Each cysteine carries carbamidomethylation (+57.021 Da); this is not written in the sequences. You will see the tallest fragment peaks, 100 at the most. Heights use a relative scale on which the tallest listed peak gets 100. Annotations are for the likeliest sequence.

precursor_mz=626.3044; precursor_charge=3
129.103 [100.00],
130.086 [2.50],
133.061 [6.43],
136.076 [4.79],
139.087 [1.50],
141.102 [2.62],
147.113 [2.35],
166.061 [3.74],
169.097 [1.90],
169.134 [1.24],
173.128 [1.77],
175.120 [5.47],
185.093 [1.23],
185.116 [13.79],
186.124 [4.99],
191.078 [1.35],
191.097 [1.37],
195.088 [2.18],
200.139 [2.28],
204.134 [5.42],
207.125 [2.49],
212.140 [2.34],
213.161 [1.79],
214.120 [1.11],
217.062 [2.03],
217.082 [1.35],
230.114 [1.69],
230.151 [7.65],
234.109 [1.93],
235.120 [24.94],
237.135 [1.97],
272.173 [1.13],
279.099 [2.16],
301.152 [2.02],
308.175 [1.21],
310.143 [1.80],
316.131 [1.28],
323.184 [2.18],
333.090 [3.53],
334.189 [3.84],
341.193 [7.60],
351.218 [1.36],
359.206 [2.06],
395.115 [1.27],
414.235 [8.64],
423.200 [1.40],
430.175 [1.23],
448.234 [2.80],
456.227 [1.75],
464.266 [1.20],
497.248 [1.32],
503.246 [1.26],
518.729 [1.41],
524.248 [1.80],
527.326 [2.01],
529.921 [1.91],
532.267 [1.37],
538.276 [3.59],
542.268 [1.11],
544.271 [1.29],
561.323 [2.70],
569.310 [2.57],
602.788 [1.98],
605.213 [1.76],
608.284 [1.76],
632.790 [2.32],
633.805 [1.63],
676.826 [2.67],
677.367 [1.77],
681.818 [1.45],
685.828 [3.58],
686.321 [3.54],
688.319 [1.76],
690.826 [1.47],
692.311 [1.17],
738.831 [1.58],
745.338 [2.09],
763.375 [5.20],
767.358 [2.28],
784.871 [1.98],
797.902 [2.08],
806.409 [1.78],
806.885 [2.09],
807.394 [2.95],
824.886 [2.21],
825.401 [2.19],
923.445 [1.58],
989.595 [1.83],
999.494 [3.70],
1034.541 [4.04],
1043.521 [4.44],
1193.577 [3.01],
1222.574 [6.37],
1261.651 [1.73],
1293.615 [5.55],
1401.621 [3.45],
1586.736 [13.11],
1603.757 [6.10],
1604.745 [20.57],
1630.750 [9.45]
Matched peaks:
y1+ +R	175.120
y2+ +P	272.173
y3++ +P	185.116
b2+ +KG	186.124
b11++	497.248
y3-H2O+	351.218
y9-H2O+	923.445
b2-NH3+	169.097
imm(Y)	136.076
Rank 1: KGGYGGLM(+15.99)GVGQGSENPPR
Confidence: 90%
Modified residues: oxidation on M8; Theoretical neutral mass: 1875.8897 Da; Precursor mass error: +0.9 ppm; Explained intensity: 9%; Bonds covered: 5 of 18; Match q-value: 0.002; Protein match: Probable cytosol aminopeptidase (pepA, A0ABY3Z7W7); Species: Streptomyces rimosus; Measured neutral mass: 1875.891 Da; Order not fixed by the main ion series: K1-G2, G3-G11, Q12-N16

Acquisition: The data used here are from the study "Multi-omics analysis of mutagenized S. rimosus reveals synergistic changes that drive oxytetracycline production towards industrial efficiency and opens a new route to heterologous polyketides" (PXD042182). The sample was prepared from Streptomyces rimosus subsp. rimosus. Sample details: material: cells. The protease used was trypsin. Mass spectrometer: Q Exactive HF. Processing: isotope clusters collapsed and converted to charge 1; other peaks left as measured.